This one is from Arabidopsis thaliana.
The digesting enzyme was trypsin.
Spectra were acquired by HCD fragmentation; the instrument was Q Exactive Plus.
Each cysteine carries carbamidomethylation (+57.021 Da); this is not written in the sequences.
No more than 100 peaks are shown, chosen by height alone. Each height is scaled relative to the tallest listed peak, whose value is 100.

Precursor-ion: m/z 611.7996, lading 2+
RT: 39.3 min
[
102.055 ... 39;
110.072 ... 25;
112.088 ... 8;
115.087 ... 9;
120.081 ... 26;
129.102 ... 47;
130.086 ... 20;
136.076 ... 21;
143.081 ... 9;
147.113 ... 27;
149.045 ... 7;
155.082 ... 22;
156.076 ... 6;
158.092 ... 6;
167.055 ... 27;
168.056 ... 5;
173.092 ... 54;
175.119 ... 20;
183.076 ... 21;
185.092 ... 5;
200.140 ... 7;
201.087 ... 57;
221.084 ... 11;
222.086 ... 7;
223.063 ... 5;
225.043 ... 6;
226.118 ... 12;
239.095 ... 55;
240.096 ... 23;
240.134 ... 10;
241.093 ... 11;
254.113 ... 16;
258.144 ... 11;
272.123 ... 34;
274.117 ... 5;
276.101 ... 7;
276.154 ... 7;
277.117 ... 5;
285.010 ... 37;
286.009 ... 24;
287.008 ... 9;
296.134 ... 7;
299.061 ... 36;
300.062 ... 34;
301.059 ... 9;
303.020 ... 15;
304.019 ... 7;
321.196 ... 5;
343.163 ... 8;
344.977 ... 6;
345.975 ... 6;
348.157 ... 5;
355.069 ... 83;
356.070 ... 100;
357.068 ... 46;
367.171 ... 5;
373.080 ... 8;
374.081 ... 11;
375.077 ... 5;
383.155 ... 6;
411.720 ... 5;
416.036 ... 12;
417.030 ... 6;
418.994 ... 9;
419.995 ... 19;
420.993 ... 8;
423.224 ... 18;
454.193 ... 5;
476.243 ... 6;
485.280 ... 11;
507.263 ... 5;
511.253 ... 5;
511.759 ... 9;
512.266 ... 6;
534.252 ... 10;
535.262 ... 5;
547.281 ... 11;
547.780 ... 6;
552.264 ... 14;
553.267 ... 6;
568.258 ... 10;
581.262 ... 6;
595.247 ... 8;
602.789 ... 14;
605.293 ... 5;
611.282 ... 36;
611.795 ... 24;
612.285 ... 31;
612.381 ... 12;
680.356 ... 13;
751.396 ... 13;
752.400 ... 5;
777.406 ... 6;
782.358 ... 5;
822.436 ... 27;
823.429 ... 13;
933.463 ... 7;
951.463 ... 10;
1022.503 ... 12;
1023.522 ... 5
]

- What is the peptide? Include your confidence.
  EAAEAAKEFEK
Confidence: confident, 99%

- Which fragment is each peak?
  201.09 [b2], 173.09 [a2], 129.10 [y1-H2O], 102.06 [a1], 272.12 [b3], 147.11 [y1], 822.44 [y7], 120.08 [imm F], 611.80 [prec 2+], 183.08 [b2-H2O], 130.09 [y1-NH3], 423.22 [y3], 254.11 [b3-H2O], 602.79 [prec-H2O 2+], 552.26 [y4], 751.40 [y6], 680.36 [y5], 1022.50 [y9], 258.14 [y2-H2O], 547.28 [y10 2+], 951.46 [y8], 534.25 [y4-H2O], 511.76 [y9 2+], 343.16 [internal AAEA], 933.46 [y8-H2O], 276.15 [y2], 383.16 [b4-H2O], 512.27 [y9 2+ isotope], 553.27 [y4 isotope], 547.78 [y10 2+ isotope], 476.24 [y8 2+], 782.36 [b8-H2O], 454.19 [b5-H2O], 411.72 [y7 2+], 752.40 [y6 isotope]

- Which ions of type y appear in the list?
  y1, y2, y3, y4, y5, y6, y7, y8, y9 and y10.

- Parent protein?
  Protein PLASTID TRANSCRIPTIONALLY ACTIVE 16, chloroplastic (PTAC16, Q9STF2), residues 371 to 381 (shared; other genes: 1).